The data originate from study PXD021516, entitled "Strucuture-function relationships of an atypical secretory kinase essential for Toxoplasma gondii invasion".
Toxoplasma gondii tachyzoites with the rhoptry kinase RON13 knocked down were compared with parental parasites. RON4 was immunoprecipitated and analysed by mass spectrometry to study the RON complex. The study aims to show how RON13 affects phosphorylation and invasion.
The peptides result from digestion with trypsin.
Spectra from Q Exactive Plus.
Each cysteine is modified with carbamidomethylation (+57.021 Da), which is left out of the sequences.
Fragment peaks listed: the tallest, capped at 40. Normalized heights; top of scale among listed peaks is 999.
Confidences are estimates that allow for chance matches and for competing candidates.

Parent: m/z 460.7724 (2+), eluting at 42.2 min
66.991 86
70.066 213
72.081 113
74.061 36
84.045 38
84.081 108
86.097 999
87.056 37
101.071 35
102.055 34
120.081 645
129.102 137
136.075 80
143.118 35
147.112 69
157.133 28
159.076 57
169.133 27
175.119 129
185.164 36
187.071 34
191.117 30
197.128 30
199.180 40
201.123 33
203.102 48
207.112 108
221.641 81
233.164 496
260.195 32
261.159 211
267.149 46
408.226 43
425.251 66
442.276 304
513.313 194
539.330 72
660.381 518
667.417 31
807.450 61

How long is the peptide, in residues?
Length: 8 residues.

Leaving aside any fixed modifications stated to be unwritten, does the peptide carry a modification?
No modification to report.

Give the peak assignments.
  175.12 y1
  442.28 y4
  221.64 y4^2+
  513.31 y5
  660.38 y6
  807.45 y7
  261.16 b2
  408.23 b3
  425.25 y4-NH3
  233.16 a2
  169.13 int(PV-CO)
  197.13 int(PV)
  70.07 Imm-P
  72.08 Imm-V
  86.10 Imm-L/I
  120.08 Imm-F

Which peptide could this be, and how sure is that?
LFFAPVAR
Estimated confidence: 99%